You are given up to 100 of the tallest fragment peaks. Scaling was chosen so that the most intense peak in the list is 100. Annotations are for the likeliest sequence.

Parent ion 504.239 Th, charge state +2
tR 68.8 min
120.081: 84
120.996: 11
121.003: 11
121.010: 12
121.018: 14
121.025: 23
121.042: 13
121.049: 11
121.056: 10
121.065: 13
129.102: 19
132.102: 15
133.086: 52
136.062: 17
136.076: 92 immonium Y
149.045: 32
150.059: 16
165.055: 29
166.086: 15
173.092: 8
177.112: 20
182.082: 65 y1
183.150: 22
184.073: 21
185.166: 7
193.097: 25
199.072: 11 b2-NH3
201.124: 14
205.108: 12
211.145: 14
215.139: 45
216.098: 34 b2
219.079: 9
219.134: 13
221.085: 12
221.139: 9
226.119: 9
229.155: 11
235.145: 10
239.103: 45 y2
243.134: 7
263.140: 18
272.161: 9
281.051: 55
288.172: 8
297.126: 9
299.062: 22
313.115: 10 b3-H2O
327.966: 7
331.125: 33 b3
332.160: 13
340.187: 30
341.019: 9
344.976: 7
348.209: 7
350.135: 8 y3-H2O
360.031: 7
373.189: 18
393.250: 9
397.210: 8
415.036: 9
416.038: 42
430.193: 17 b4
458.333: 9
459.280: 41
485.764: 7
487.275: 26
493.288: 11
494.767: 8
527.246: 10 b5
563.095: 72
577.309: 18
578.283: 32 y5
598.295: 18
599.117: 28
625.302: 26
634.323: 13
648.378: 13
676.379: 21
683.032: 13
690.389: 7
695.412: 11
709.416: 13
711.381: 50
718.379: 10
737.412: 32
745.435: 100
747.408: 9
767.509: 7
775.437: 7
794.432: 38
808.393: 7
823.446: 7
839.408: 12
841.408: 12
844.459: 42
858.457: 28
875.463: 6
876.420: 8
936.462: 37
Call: NTDVPLEGY (prob. 0.99)
Chemical formula: C44H66N10O17; Share of listed intensity explained: 17%; Protein: Phosphatidylinositol 3,4,5-trisphosphate-dependent Rac exchanger 2 protein (PREX2, Q70Z35); Location: 157-165; Protein's organism: Homo sapiens

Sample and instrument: The sample is from Homo sapiens. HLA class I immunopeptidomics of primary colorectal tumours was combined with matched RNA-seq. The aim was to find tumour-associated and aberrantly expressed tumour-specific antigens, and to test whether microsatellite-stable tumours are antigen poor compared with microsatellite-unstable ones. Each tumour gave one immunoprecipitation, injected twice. Sample details: material: primary tumor tissue (colon); clinical group: colorectal adenocarcinoma; extract: HLA class I peptides (W6/32 immunoprecipitation). Was there a digestion step? No, the peptides were measured without protease treatment. Instrument of acquisition: Orbitrap Ascend.